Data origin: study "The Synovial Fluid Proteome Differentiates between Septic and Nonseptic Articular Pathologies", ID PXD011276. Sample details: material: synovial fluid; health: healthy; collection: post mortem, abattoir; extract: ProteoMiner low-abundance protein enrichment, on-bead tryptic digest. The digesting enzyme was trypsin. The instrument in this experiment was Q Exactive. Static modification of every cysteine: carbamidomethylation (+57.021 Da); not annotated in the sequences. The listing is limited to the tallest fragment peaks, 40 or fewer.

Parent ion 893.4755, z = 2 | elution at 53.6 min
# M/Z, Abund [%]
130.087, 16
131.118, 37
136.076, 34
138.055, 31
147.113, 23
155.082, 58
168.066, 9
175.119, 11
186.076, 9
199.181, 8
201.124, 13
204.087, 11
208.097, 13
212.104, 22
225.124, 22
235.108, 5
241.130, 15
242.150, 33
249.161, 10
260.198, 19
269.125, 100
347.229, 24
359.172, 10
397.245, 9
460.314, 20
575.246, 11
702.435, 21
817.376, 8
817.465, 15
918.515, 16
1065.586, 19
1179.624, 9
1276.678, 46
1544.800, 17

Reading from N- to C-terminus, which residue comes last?
Residue: lysine (K).

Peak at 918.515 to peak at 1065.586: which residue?
Between the peaks lies a gap of 147.071, matching phenylalanine (F), for which the residue mass is 147.068.

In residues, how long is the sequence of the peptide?
Residues: 16.

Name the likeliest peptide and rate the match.
IQPGNPNFTDLELSLK (99%)

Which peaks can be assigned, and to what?
m/z 130.087: y1-NH3
m/z 147.113: y1
m/z 155.082: PG internal
m/z 201.124: LS internal
m/z 212.104: NP internal
m/z 225.124: b2-NH3
m/z 242.150: b2
m/z 260.198: y2
m/z 269.125: PGN internal
m/z 347.229: y3
m/z 359.172: PNF internal
m/z 460.314: y4
m/z 575.246: PNFTD internal
m/z 702.435: y6
m/z 817.465: y7
m/z 918.515: y8
m/z 1065.586: y9
m/z 1179.624: y10
m/z 1276.678: y11
m/z 1544.800: y14

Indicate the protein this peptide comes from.
AP complex subunit beta (AP1B1, A0A9L0TQP3), residues 907 to 922.

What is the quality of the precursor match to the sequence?
Calculated m/z 893.4727 implies an error of +3.1 ppm.